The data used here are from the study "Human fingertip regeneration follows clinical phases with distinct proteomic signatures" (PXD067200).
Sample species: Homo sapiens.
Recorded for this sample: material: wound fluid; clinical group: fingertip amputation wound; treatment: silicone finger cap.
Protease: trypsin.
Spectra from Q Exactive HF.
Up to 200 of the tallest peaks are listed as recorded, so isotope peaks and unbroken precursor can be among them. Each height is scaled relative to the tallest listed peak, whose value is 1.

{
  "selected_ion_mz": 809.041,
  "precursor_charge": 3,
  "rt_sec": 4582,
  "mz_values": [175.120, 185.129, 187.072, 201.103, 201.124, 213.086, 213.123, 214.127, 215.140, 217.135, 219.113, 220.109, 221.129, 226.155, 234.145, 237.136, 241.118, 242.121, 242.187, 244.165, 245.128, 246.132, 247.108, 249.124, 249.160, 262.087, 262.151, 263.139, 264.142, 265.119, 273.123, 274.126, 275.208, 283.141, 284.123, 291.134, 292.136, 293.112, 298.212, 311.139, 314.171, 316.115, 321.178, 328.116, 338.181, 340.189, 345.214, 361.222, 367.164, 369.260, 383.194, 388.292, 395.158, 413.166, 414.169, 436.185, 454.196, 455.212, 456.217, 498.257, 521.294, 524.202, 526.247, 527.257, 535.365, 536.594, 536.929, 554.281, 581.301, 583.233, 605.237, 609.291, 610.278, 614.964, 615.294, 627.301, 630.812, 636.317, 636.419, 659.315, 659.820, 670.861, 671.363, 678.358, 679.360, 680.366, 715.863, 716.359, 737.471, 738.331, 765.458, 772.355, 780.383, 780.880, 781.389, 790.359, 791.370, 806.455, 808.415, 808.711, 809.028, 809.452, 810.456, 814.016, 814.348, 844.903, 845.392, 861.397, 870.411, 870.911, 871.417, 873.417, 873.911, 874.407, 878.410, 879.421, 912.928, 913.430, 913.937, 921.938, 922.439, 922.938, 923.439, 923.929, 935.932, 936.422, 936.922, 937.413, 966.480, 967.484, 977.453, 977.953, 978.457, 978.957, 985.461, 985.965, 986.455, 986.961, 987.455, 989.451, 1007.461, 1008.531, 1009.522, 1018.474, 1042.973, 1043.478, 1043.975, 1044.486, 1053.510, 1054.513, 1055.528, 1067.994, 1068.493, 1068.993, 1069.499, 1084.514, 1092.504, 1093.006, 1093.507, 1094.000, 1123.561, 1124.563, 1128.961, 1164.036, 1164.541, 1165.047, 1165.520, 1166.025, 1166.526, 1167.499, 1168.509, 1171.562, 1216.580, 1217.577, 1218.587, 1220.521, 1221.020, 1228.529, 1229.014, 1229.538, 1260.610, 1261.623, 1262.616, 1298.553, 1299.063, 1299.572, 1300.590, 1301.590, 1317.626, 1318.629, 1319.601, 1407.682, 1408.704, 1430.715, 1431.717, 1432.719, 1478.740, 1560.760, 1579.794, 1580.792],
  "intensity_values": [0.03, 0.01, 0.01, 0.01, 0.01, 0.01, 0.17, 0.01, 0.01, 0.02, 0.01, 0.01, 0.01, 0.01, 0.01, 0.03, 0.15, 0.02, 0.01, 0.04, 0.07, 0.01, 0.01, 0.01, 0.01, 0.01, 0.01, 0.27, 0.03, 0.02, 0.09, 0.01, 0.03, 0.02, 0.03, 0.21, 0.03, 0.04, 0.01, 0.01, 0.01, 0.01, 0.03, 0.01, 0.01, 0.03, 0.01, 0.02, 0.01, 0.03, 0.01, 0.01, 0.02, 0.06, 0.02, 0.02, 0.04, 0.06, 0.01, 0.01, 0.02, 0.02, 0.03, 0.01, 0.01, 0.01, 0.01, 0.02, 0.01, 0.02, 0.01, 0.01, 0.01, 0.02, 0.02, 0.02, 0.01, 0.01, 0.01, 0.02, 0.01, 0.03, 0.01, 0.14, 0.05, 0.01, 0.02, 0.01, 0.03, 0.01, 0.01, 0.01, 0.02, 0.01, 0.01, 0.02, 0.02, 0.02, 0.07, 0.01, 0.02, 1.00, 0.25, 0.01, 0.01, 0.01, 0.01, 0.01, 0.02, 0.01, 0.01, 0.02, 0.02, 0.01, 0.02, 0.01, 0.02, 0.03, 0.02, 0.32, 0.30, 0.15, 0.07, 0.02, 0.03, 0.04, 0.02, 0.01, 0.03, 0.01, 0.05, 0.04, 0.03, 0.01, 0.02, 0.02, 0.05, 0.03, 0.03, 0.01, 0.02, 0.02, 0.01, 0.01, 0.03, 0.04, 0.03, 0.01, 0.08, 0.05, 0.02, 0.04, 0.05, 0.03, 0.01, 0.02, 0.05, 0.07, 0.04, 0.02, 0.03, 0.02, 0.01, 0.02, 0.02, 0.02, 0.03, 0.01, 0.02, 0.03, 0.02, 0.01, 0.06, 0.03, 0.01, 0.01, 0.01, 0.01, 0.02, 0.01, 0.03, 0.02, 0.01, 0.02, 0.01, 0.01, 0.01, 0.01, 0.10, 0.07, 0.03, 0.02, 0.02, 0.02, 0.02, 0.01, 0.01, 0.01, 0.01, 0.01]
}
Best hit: (ac)-TFYEPGEEITYSC(cam)KPGYVSR
Match probability: 0.80
Identified fragments:
  175.12 y1
  187.07 GE internal
  215.14 IT internal
  226.16 KP internal
  245.13 y2-NH3
  246.13 y2-NH3 13C
  247.11 TY-H2O internal
  262.15 y2
  263.14 a2
  264.14 a2 13C
  265.12 TY internal
  273.12 b2-H2O
  274.13 b2-H2O 13C
  284.12 EPG internal
  291.13 b2
  292.14 b2 13C
  293.11 YE internal
  311.14 FY internal
  316.12 GEE internal
  361.22 y3
  413.17 EPGE internal
  414.17 EPGE internal 13C
  436.19 b3-H2O
  454.20 b3
  527.26 y9++
  581.30 y5
  583.23 b4
  627.30 PGEEIT internal
  659.32 y11++
  659.82 y11++ 13C
  678.36 y6
  679.36 y6 13C
  680.37 y6 13C2
  715.86 y12++
  716.36 y12++ 13C
  780.38 y13++
  780.88 y13++ 13C
  806.46 y7
  844.90 y14++
  873.42 y15++
  912.93 y16-H2O++
  913.43 y16-NH3++
  913.94 y16-NH3++ 13C
  921.94 y16++
  922.44 y16++ 13C
  922.94 y16++ 13C2
  923.44 y16++ 13C3
  966.48 y8
  967.48 y8 13C
  977.45 y17-H2O++
  977.95 y17-H2O++ 13C
  978.46 y17-H2O++ 13C2
  978.96 y17-H2O++ 13C3
  986.46 y17++
  986.96 y17++ 13C
  987.46 y17++ 13C2
  1053.51 y9
  1054.51 y9 13C
  1067.99 y18++
  1068.49 y18++ 13C
  1068.99 y18++ 13C2
  1069.50 y18++ 13C3
  1216.58 y10
  1217.58 y10 13C
  1218.59 y10 13C2
  1300.59 y11-NH3
  1301.59 y11-NH3 13C
  1317.63 y11
  1318.63 y11 13C
  1430.72 y12
  1431.72 y12 13C
  1432.72 y12 13C2